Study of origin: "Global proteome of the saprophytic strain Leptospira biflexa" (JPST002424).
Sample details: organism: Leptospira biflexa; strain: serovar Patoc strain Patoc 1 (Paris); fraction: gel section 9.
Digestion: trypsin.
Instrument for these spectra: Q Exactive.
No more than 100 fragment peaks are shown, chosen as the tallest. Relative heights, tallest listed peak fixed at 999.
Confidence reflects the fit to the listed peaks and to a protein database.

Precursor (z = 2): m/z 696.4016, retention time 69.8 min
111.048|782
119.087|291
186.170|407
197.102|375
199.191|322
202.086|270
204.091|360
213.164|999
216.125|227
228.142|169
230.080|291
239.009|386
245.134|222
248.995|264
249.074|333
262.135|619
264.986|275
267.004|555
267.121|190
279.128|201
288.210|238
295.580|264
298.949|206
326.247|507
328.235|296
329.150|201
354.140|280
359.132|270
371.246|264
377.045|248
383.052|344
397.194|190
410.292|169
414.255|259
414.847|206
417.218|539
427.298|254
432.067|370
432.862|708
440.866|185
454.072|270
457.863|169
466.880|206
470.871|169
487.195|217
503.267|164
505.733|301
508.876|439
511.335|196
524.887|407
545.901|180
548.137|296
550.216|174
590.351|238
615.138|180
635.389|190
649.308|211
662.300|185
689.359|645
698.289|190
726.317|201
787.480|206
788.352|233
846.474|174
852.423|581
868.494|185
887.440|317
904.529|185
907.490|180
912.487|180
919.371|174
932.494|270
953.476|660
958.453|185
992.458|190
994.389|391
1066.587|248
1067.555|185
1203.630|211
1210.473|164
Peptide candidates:
1. VIIITYGQVEEK (high, 90%)
Mods: none
Formula: C64H106N14O20
Monoisotopic mass: 1390.7708 Da
Precursor error: +12.8 ppm
Observed mass: 1390.789 Da
Peak labels: {"b_2": 213.16, "b_3": 326.25, "y_6": 689.36, "y_7": 852.42, "y_8": 953.48}